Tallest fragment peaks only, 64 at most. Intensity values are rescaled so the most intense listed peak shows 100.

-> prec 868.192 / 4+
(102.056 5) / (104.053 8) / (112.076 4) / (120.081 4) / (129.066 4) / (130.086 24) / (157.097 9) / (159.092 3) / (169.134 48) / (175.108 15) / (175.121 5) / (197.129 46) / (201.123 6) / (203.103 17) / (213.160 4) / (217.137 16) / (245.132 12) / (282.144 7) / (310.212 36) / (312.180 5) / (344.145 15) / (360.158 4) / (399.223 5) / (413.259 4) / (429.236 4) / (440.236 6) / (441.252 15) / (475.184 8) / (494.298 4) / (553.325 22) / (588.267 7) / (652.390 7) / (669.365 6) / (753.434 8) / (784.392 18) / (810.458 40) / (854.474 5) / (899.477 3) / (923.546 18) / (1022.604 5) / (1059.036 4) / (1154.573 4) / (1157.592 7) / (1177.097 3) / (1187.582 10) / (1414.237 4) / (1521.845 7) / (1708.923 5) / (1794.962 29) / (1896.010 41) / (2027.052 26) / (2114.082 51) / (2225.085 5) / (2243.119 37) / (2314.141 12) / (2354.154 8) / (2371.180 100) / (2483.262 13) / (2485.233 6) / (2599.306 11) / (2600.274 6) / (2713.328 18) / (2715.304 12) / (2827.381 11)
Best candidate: TTPVLMLDDIGAESMTSWVRDEVIGTVLQHR (confidence 99%)
Formula: C150H245N41O49S2 | Calculated monoisotopic mass: 3468.7381 Da | Share of listed intensity explained: 83% | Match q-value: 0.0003 | Protein's organism: Bacillus subtilis | Stretches of unproven order: P3-V4, L5-M6, L7-D8, D9-I10, V19-E22
Labelled peaks: 175.121 = y1; 312.180 = y2; 440.236 = y3; 553.325 = y4; 652.390 = y5; 753.434 = y6; 810.458 = y7; 923.546 = y8; 1022.604 = y9; 1521.845 = y13; 854.474 = y14++; 1794.962 = y15; 1896.010 = y16; 2027.052 = y17; 2114.082 = y18; 2243.119 = y19; 2314.141 = y20; 1157.592 = y20++; 2371.180 = y21; 2599.306 = y23; 2827.381 = y25; 203.103 = b2; 399.223 = b4; 2225.085 = y19-H2O; 2354.154 = y21-NH3; 1177.097 = y21-H2O++; 282.144 = b3-H2O; 494.298 = b5-H2O; 175.108 = a2; 129.066 = int. GA; 169.134 = int. PV-CO; 197.129 = int. PV; 201.123 = int. TV; 213.160 = int. VL; 217.137 = int. LM-CO; 245.132 = int. LM; 310.212 = int. PVL; 344.145 = int. LDD; 360.158 = int. MLD; 441.252 = int. PVLM; 475.184 = int. MLDD; 669.365 = int. PVLMLD; 102.056 = Imm-E; 104.053 = Imm-M; 159.092 = Imm-W

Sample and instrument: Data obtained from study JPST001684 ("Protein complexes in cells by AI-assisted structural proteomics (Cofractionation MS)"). Species sampled: Bacillus subtilis subsp. subtilis str. 168. The sample: strain: 168. Protease for the digest: trypsin. Tandem mass spectra were obtained on Q Exactive.